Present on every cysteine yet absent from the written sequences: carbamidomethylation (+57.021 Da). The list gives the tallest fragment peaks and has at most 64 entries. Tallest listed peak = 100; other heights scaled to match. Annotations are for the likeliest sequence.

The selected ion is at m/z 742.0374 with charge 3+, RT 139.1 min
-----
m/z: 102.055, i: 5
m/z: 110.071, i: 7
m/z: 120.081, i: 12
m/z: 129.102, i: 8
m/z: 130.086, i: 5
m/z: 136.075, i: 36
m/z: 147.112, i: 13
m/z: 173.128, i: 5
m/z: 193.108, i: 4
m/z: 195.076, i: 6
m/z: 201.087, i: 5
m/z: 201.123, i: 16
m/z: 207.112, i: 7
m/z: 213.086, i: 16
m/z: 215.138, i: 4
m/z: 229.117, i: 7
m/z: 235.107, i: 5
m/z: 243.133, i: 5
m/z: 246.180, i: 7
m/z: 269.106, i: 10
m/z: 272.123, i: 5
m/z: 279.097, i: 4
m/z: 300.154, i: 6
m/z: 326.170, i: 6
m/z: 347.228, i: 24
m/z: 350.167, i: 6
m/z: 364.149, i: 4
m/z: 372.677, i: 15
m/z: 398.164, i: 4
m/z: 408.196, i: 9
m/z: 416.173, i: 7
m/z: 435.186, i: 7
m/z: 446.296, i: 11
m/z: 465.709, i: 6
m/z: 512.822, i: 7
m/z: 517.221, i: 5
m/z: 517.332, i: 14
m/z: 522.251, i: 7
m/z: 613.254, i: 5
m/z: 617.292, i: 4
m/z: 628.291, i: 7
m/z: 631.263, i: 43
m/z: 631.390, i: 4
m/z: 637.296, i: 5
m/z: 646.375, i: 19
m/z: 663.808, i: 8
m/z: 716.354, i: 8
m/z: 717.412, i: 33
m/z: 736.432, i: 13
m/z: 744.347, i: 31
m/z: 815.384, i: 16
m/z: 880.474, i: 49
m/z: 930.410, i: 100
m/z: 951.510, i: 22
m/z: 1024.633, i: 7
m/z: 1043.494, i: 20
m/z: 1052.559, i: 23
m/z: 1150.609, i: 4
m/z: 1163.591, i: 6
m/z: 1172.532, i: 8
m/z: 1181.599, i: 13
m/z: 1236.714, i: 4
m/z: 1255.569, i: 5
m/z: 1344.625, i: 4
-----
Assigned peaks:
y1: 147.112
y2: 246.180
y3: 347.228
y4: 446.296
y5: 517.332
y6: 646.375
y7: 717.412
y8: 880.474
y9: 951.510
y10: 1052.559
y11: 1181.599
b2: 269.106
b3: 416.173
b4: 517.221
b5: 631.263
b6: 744.347
b6²⁺: 372.677
b7: 815.384
b7²⁺: 408.196
b8: 930.410
b8²⁺: 465.709
b9: 1043.494
b9²⁺: 522.251
b10: 1172.532
b11²⁺: 637.296
b12: 1344.625
y1-H2O: 129.102
y1-NH3: 130.086
y4-NH3²⁺: 215.138
y11-H2O: 1163.591
b3-H2O: 398.164
b5-H2O: 613.254
b11-H2O: 1255.569
b11-H2O²⁺: 628.291
b12-H2O²⁺: 663.808
a6: 716.354
VT-CO internal: 173.128
AE internal: 201.087
VT internal: 201.123
AY-CO internal: 207.112
DI internal: 229.117
AY internal: 235.107
IE internal: 243.133
AEA internal: 272.123
LAD internal: 300.154
YAE internal: 364.149
AYAE internal: 435.186
Imm-E: 102.055
Imm-H: 110.071
Imm-F: 120.081
Imm-Y: 136.075
Candidate peptides:
#1 HMFTNLADIETAYAEAVTVK (confidence 0.99)
Mods: none | Calculated monoisotopic mass: 2223.0882 Da | Precursor error: +1.0 ppm | Measured neutral mass: 2223.090 Da | Residues whose order the peaks leave open: H1-M2

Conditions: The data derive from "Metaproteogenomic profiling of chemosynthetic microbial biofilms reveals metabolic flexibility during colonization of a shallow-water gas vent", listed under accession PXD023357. The sample was digested using trypsin.